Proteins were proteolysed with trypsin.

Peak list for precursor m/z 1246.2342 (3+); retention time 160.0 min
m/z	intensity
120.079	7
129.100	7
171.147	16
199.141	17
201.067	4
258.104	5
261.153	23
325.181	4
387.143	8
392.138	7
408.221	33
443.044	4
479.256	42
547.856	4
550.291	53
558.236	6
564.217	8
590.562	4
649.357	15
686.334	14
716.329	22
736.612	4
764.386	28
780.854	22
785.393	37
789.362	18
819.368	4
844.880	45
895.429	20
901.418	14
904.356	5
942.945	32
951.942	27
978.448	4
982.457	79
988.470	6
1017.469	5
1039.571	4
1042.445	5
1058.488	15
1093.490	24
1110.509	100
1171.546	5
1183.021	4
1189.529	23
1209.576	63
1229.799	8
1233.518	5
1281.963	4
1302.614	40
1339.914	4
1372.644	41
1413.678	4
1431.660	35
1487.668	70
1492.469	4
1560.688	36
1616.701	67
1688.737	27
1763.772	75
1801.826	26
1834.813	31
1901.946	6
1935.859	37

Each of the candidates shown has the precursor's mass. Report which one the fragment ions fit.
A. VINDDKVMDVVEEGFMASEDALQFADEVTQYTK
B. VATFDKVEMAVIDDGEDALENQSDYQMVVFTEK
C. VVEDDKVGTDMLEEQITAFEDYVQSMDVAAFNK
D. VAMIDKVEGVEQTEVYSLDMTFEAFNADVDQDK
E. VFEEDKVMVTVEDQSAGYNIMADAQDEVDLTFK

Best fit: C

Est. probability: 99%
Matched peaks: y2 261.153; y3 408.221; y4 479.256; y5 550.291; y6 649.357; y6 2+ 325.181; y7 764.386; y8 895.429; y9 982.457; y10 1110.509; y11 1209.576; y12 1372.644; y13 1487.668; y14 1616.701; y15 1763.772; y16 1834.813; y17 1935.859; b2 199.141; b5 558.236; b6 686.334; b7 785.393; b10 1058.488; b11 1189.529; b12 1302.614; b13 1431.660; b13 2+ 716.329; b14 1560.688; b14 2+ 780.854; b15 1688.737; b15 2+ 844.880; b16 1801.826; b16 2+ 901.418; b17 2+ 951.942; b21 2+ 1183.021; y1-H2O 129.100; y10-NH3 1093.490; b17-H2O 2+ 942.945; b18-H2O 2+ 978.448; a2 171.147; internal EQ 258.104; internal FED 392.138; immonium F 120.079